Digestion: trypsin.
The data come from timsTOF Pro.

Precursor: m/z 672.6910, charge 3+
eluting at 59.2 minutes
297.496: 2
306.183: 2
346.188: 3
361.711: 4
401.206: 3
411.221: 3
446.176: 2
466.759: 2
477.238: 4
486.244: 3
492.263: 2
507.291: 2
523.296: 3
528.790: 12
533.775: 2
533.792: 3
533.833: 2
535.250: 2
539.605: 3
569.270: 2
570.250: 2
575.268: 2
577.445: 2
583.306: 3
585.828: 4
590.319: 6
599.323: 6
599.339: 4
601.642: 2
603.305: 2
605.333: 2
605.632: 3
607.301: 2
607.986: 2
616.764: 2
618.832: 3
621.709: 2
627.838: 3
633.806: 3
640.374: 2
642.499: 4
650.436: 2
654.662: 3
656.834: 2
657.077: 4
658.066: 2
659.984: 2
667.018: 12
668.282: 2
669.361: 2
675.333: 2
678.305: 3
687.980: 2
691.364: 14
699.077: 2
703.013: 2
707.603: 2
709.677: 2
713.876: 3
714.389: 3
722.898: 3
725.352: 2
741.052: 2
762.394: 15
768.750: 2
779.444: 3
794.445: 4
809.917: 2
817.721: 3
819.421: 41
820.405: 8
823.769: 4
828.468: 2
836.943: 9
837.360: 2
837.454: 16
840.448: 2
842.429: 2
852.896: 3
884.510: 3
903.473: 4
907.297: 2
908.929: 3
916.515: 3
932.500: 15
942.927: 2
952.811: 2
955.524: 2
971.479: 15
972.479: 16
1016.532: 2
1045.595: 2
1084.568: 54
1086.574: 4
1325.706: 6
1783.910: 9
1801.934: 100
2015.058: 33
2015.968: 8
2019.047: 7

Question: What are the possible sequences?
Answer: TIEDLRDQILGATIENSK
Match confidence: very high
Close rivals: none

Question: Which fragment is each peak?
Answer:
- 346.188: y6++
- 401.206: y8-H2O++
- 466.759: y9++
- 477.238: y4+
- 486.244: b8++
- 523.296: y10++
- 533.775: b9-H2O++
- 590.319: y5+
- 599.323: b10++
- 618.832: b11-H2O++
- 627.838: b11++
- 667.018: prec-NH3+++
- 691.364: y6+
- 713.876: b13++
- 714.389: y13-NH3++
- 722.898: y13++
- 762.394: y7+
- 779.444: y14++
- 819.421: y8+
- 836.943: y15++
- 932.500: y9+
- 971.479: b8+
- 972.479: b8+ isotope
- 1045.595: y10+
- 1084.568: b9+
- 1325.706: b12+
- 1783.910: y16-H2O+
- 1801.934: y16+

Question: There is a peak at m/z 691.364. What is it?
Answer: That's y6+ at m/z 691.364, in other words the last 6 residues (TIENSK), charge 1+.